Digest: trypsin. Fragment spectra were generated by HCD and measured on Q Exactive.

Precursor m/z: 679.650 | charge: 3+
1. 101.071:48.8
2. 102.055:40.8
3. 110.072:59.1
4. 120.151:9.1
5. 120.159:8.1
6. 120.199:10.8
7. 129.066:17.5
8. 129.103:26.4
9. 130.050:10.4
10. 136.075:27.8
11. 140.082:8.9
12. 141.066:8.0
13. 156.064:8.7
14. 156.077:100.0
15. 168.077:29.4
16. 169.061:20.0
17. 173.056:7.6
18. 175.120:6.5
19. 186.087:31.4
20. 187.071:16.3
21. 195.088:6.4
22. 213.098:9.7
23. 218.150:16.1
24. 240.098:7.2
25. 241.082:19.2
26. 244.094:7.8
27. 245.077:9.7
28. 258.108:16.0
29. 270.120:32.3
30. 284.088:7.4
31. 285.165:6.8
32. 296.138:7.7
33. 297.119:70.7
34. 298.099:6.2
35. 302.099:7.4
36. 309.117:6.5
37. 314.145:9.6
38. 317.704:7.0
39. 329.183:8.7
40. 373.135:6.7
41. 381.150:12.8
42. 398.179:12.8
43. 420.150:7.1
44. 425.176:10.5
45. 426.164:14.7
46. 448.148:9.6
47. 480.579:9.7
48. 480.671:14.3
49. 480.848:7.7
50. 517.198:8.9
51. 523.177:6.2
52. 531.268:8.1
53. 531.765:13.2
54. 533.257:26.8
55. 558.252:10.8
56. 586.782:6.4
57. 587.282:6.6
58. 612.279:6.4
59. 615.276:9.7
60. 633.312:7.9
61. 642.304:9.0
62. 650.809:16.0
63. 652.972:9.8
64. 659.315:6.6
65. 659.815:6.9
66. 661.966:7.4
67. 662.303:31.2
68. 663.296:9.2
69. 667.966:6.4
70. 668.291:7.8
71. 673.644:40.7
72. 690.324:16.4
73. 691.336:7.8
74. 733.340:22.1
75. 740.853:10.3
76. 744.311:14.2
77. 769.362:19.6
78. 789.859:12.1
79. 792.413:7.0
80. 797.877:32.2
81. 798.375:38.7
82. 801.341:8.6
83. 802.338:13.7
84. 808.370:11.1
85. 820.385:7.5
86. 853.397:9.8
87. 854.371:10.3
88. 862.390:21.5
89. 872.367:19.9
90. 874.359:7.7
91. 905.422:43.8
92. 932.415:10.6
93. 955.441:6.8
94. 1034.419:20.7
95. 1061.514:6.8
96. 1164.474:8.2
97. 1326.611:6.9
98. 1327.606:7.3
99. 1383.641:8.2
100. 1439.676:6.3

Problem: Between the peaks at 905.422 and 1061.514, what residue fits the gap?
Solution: Measured gap 156.092 versus residue mass 156.101: a match to arginine (R).

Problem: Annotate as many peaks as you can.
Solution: 156.08 -> y1; 297.12 -> b3-NH3; 110.07 -> imm H; 101.07 -> a1; 905.42 -> y9; 102.06 -> imm E; 673.64 -> parent-H2O+++; 798.38 -> y15++ M+1; 270.12 -> y3; 797.88 -> y15++; 186.09 -> b2; 168.08 -> b2-H2O; 136.08 -> imm Y; 862.39 -> y16++; 169.06 -> b2-NH3; 769.36 -> y14++; 187.07 -> internal-EG; 258.11 -> internal-QE; 650.81 -> y12-NH3++; 426.16 -> b4-NH3; 398.18 -> y4; 381.15 -> y4-NH3; 808.37 -> y8; 558.25 -> b10-NH3++; 932.42 -> b18-H2O++; 425.18 -> b4-H2O; 740.85 -> y13++; 853.40 -> y16-H2O++; 213.10 -> y2; 615.28 -> b11++; 314.15 -> b3; 1383.64 -> b13; 531.27 -> y10++; 244.09 -> internal-EGG; 296.14 -> b3-H2O; 820.39 -> b15++; 1327.61 -> b12 M+1; 240.10 -> internal-QE-H2O; 659.82 -> y12++ M+1; 1326.61 -> b12; 1061.51 -> y10; 285.17 -> internal-QR; 587.28 -> y11-NH3++ M+1; 659.32 -> y12++; 586.78 -> y11-NH3++; 195.09 -> y2-H2O

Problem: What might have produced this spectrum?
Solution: QGQEGGYQQRPPGQQQGGH
Match probability: 99%
Other possibilities: none in contention

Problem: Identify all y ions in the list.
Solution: y1, y2, y3, y4, y8, y9, y10, y12, y13, y14, y15 and y16.

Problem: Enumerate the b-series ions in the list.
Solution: b2, b3, b11, b12, b13 and b15.

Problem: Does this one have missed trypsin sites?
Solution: No, none.

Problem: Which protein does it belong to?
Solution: Protein argonaute-2 (AGO2, Q9VUQ5), residues 150 to 168.